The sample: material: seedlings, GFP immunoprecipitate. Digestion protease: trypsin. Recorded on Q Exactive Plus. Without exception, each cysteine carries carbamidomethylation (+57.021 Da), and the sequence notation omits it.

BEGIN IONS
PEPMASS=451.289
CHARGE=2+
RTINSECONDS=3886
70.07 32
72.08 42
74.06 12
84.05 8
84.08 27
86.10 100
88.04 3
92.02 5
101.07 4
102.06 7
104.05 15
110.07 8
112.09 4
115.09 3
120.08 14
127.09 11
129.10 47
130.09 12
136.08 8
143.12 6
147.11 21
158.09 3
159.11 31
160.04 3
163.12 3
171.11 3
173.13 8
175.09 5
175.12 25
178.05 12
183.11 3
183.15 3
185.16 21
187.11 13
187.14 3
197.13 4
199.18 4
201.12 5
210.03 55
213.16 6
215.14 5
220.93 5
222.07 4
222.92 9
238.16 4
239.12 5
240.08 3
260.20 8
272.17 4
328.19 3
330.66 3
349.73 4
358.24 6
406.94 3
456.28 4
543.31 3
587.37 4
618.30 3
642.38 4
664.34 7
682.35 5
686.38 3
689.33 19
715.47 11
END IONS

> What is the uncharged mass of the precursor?
900.563 Da, calculated as (m/z − 1.00728) × 2.

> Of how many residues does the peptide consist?
Residues: 8.

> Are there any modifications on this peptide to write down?
None.

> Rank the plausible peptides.
SVKDIVLK, 95%

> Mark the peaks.
147.11 is y1; 260.20 is y2; 587.37 is y5; 715.47 is y6; 358.24 is y6(2+); 187.11 is b2; 543.31 is b5; 642.38 is b6; 129.10 is y1-18; 130.09 is y1-17; 349.73 is y6-17(2+); 159.11 is a2; 328.19 is internal-DIV; 456.28 is internal-VKDI; 72.08 is imm(V); 84.08 is imm(K-17); 86.10 is imm(L/I); 88.04 is imm(D)

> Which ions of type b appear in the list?
b2, b5 and b6.